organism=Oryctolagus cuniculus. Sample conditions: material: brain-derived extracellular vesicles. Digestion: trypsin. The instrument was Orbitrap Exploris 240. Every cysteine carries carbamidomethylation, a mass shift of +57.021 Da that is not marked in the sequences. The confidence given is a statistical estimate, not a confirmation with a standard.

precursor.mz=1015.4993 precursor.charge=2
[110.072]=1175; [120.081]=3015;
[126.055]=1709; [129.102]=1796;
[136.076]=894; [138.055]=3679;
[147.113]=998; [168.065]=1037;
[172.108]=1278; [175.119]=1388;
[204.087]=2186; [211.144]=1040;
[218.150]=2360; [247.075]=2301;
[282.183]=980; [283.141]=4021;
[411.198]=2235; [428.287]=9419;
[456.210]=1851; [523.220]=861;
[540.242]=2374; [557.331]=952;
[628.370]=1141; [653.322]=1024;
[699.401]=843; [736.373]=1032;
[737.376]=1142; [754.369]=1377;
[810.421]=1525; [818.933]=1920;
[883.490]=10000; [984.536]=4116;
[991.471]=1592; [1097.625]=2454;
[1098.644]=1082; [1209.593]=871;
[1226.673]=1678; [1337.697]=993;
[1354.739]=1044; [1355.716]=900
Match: MDFPGQQELTPSAAEPLAK
Confidence: 99%
Modified residues: none
Source protein: Microtubule-associated protein (MAP2, A0A5F9CBQ4)
Residues: 159-177
Taxon: Oryctolagus cuniculus
Fragment assignments: 120.081 = immonium F, 129.102 = y1-H2O, 147.113 = y1, 211.144 = int. PL, 218.150 = y2, 247.075 = b2, 282.183 = int. PLA, 283.141 = int. PGQ, 411.198 = int. PGQQ, 428.287 = y4, 456.210 = int. PSAAE, 540.242 = int. PGQQE, 557.331 = y5, 628.370 = y6, 699.401 = y7, 810.421 = y16-NH3++, 818.933 = y16++, 883.490 = y9, 984.536 = y10, 1097.625 = y11, 1226.673 = y12, 1337.697 = y13-NH3, 1354.739 = y13